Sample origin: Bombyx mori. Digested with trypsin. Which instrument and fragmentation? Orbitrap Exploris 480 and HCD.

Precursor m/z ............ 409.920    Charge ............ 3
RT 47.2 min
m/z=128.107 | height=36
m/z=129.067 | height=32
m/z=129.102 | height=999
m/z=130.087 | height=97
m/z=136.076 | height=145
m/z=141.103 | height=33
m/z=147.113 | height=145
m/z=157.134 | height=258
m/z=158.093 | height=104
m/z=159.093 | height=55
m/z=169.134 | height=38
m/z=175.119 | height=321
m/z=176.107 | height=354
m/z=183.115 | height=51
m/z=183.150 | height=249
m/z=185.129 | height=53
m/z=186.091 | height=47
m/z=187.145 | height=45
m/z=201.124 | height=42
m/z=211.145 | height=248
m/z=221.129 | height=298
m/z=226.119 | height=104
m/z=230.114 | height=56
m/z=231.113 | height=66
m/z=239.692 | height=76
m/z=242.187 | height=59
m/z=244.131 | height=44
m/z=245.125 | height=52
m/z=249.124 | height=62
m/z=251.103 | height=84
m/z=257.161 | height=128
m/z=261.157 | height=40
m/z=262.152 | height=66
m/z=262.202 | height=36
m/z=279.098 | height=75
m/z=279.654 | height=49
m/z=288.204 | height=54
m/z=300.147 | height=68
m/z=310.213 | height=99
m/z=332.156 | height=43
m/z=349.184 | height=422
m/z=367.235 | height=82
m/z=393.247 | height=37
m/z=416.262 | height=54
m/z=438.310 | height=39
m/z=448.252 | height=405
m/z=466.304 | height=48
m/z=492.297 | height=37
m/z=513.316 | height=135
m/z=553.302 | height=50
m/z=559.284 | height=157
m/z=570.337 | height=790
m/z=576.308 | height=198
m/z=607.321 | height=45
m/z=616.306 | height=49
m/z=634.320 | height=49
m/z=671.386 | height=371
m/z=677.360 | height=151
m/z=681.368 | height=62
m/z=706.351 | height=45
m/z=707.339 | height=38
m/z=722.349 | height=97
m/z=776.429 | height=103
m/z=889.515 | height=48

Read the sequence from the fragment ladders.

The precursor, m/z 409.920 with charge state 3+, has neutral mass 1226.738 Da.

y series (read from the C-terminus; start 19.018, water plus a proton):
y1 175.119: +156.101 = R
y2 262.152: +87.033 = S
y3 349.184: +87.032 = S
y4 448.252: +99.068 = V
y5 576.308: +128.056 = Q
y6 677.360: +101.052 = T
y7 776.429: +99.069 = V
y8 889.515: +113.086 = L/I
Mass difference, last y ion to MH+: 338.23 = an unresolved gap

Partial sequence: <gap 338.23>LVTQVSSR. L stands for leucine or isoleucine, which have the same mass.

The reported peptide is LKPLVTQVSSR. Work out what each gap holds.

LKP weighs 338.232, for the gap of 338.23.
Total: 1226.735 Da calculated, 1226.738 Da from the precursor.

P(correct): 0.99
Ion assignments: y1-NH3+ (158.093) | y1+ (175.119) | b2+ (242.187) | y2-NH3+ (245.125) | y2+ (262.152) | y5-H2O++ (279.654) | PLV internal (310.213) | y3-NH3+ (332.156) | y3+ (349.184) | KPLV internal (438.310) | y4+ (448.252) | y5-NH3+ (559.284) | y5+ (576.308) | y6+ (677.360) | y7+ (776.429) | y8+ (889.515)